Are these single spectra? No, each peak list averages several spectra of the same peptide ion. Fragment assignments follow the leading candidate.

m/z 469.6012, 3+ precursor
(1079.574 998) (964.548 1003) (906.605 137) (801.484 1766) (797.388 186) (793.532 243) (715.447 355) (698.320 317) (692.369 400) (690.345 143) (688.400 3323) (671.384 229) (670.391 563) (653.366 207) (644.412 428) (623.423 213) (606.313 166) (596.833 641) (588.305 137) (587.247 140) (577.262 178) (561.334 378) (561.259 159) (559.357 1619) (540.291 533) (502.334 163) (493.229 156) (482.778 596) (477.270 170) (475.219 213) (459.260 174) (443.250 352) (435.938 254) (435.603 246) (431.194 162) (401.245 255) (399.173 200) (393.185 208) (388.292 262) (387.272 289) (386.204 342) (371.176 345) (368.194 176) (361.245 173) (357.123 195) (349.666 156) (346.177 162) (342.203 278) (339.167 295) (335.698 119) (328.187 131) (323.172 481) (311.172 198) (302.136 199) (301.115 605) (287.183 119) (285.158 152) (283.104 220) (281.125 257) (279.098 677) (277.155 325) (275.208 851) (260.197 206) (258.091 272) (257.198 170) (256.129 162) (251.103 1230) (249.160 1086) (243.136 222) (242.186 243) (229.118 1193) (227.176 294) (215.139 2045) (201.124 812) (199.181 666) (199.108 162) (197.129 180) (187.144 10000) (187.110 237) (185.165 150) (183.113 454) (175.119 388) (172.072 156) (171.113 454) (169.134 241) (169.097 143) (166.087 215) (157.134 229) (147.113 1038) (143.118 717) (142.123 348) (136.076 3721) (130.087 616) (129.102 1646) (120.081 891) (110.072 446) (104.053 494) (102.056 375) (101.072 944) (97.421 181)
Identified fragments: 147.113: y1; 275.208: y2; 388.292: y3; 502.334: y4; 559.357: y5; 688.400: y6; 801.484: y7; 401.245: y7^2; 964.548: y8; 482.778: y8^2; 1079.574: y9; 540.291: y9^2; 596.833: y10^2; 215.139: b2; 443.250: b4; 606.313: b5; 129.102: y1-18; 130.087: y1-17; 257.198: y2-18; 670.391: y6-18; 335.698: y6-18^2; 197.129: b2-18; 588.305: b5-18; 187.144: a2; 172.072: int GN; 199.181: int LL-28; 201.124: int LD-28; 227.176: int LL; 229.118: int LD; 242.186: int IK; 243.136: int IE; 249.160: int YI-28; 251.103: int DY-28; 277.155: int YI; 279.098: int DY; 283.104: int EGN-18; 285.158: int GNI; 301.115: int EGN; 342.203: int LLD; 102.056: immonium E; 136.076: immonium Y; 671.384: y6-18 M+1
Sequences that fit:
  TLLDYIEGNIKK, 99%
Molecular formula: C64H107N15O20
Theoretical neutral mass: 1405.7817 Da
Bond coverage: 10 of 11
Order not shown by the fragments: T1-L2

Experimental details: Species of origin: Escherichia coli. Fragmentation was carried out by HCD.